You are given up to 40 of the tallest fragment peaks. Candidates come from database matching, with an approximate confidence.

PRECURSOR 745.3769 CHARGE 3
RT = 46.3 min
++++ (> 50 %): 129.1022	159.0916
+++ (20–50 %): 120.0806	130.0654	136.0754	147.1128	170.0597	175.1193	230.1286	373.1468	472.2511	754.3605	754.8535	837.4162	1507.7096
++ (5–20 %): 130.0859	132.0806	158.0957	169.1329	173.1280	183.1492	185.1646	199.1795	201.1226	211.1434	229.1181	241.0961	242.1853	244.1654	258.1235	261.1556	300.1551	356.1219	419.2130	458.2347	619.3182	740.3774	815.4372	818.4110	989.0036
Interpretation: no reliable match
Precursor neutral mass: 2233.109 Da

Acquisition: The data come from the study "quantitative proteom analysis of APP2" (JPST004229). Source species: Arabidopsis thaliana. For digestion, trypsin was used. MS2 spectra: HCD, acquired on Orbitrap Exploris 480.